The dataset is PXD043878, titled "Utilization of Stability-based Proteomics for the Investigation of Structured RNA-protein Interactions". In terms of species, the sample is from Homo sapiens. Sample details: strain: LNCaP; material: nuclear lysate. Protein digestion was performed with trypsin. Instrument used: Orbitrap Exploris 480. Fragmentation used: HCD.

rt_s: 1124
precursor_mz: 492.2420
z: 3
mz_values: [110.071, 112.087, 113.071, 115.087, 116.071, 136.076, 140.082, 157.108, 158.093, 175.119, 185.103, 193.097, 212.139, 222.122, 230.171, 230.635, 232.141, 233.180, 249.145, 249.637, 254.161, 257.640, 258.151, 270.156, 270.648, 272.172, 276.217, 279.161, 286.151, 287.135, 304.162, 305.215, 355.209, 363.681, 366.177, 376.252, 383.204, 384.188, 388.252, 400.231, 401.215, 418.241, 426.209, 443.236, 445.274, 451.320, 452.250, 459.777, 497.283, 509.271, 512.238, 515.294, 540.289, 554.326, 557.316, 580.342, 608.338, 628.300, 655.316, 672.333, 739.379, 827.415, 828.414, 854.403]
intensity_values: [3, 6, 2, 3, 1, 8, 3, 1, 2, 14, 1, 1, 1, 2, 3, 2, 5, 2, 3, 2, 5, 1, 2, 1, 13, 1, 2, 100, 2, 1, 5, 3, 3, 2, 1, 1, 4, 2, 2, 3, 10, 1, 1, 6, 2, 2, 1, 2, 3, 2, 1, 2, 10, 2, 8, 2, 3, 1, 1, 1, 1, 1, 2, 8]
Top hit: (tmtpro)-M(ox)GYMDPRER
How sure: near certain
Other candidates: none close
Calculated mass: 1473.7029 Da | Error: +0.9 ppm | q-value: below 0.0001 | Species: Homo sapiens | Order taken from the database: M4-D5
What each peak is: {"112.09": "immonium R-NH3", "136.08": "immonium Y", "157.11": "y1-H2O", "158.09": "y1-NH3", "175.12": "y1", "222.12": "y3-NH3 2+", "230.64": "y3 2+", "254.16": "int. PR", "270.16": "y4-H2O 2+", "270.65": "y4-NH3 2+", "279.16": "y4 2+", "286.15": "y2-H2O", "287.14": "y2-NH3", "304.16": "y2", "305.22": "tag ion", "383.20": "int. PRE", "443.24": "y3-NH3", "445.27": "b2-CH4SO", "452.25": "b1", "509.27": "b2", "512.24": "y8 2+", "540.29": "y4-NH3", "557.32": "y4", "608.34": "b3-CH4SO", "655.32": "y5-NH3", "672.33": "b3", "739.38": "b4-CH4SO", "854.40": "b5-CH4SO"}